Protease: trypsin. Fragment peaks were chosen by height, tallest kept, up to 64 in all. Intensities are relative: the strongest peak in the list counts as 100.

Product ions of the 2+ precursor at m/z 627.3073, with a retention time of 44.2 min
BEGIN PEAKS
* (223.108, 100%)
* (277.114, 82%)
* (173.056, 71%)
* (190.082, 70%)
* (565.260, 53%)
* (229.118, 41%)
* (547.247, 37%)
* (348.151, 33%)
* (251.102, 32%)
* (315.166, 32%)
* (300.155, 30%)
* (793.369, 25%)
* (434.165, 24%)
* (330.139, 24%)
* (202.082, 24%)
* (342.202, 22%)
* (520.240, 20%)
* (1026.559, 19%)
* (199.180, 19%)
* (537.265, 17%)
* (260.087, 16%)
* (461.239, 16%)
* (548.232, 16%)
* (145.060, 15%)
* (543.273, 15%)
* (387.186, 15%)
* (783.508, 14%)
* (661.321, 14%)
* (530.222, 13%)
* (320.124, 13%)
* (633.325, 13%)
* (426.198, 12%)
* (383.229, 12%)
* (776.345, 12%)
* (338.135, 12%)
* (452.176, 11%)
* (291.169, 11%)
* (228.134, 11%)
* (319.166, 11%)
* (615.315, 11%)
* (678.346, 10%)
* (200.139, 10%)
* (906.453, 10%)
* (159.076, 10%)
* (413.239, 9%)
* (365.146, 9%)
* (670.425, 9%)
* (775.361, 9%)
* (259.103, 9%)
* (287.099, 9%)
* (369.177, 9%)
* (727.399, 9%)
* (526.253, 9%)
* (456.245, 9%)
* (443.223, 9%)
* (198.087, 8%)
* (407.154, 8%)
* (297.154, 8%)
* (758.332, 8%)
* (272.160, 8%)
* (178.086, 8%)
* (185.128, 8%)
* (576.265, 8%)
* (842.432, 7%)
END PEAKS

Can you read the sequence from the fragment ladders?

The precursor's neutral mass is 1252.600 Da, given m/z 627.3073 and charge 2+.

y series | from C-terminus | start H2O + H+ (19.018):
y2 190.082: +171.064 = a gap that fits G + N (order open)
y3 277.114: +87.032 = S
y4 348.151: +71.037 = A
y5 461.239: +113.088 = L/I
y6 576.265: +115.026 = D
From the last y ion to the intact peptide (MH+): 677.34 = a gap of unknown composition

With a proton (1.007) as the starting point, the b ladder from the N-terminus reads:
b2 251.102: +250.095 = a gap that fits C + F, or S + Y (order open)
b3 338.135: +87.033 = S
b4 452.176: +114.041 = N
b5 565.260: +113.084 = L/I
b6 678.346: +113.086 = L/I
b7 793.369: +115.023 = D
b8 906.453: +113.084 = L/I

What the steps support is <gap 250.095>SNLLDLAS<gap 171.064>; they leave the rest open. Mass does not tell L from I, so L stands for either.

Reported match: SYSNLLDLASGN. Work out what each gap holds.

250.095: SY, 250.095 by calculation
171.064: GN, 171.064 by calculation
Peptide mass: 1252.594 Da (calculated).

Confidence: 90%
Fragment matches: 223.108 = a(2) | 277.114 = y(3) | 173.056 = y(2)-17 | 190.082 = y(2) | 565.260 = b(5) | 229.118 = internal-LD | 547.247 = b(5)-18 | 348.151 = y(4) | 251.102 = b(2) | 315.166 = internal-SNL | 300.155 = internal-DLA | 793.369 = b(7) | 434.165 = b(4)-18 | 330.139 = y(4)-18 | 202.082 = internal-SN | 342.202 = internal-LLD | 537.265 = a(5) | 260.087 = y(3)-17 | 461.239 = y(5) | 548.232 = b(5)-17 | 145.060 = internal-SG | 387.186 = internal-DLAS | 661.321 = b(6)-17 | 320.124 = b(3)-18 | 776.345 = b(7)-17 | 338.135 = b(3) | 452.176 = b(4) | 228.134 = internal-NL | 678.346 = b(6) | 200.139 = internal-NL-28 | 906.453 = b(8) | 159.076 = internal-AS | 413.239 = internal-LDLA | 365.146 = internal-YSN | 775.361 = b(7)-18 | 259.103 = y(3)-18 | 456.245 = internal-NLLD | 443.223 = y(5)-18 | 297.154 = internal-SNL-18 | 272.160 = internal-LAS | 185.128 = internal-LA | 576.265 = y(6)